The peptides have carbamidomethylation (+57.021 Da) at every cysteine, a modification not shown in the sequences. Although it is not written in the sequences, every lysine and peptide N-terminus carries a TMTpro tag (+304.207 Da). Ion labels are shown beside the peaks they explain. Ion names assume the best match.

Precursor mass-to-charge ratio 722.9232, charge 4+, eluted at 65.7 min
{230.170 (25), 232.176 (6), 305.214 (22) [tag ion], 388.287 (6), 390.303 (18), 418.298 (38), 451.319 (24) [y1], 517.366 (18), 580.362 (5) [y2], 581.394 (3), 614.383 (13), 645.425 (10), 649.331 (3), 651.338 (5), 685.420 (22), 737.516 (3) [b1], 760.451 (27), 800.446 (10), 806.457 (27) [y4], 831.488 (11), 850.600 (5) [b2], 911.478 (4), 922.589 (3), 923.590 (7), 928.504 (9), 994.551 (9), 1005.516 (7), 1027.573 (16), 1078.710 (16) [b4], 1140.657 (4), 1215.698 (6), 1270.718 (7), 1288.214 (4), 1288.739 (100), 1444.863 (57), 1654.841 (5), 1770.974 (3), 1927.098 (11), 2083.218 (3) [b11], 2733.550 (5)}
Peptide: KLLDGPSTDKDPEEK (confidence 0.90)
Error: -0.4 ppm | Backbone bonds with an ion: 6 of 14 | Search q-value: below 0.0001 | Source protein: Transcription elongation factor A protein 1 (Tcea1, P10711) | Protein's organism: Mus musculus | Order not shown by the fragments: L3-D4, G5-D11, P12-E13
Likely interfering peptide: IVQDAYK, charge 2, m/z 722.94; its peaks: b2 517.366, y2 614.383, b3 645.425, y3 685.420, b4 760.451, y4 800.446, b5 831.488, y5 928.504, b6 994.551, y6 1027.573

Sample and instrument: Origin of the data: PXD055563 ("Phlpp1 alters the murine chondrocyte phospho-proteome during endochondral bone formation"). The sample under study is from Mus musculus. The sample: material: chondrocytes; extract: total protein (unenriched); fraction: 09. Proteolytic enzyme: trypsin. Instrument of acquisition: Orbitrap Fusion Lumos.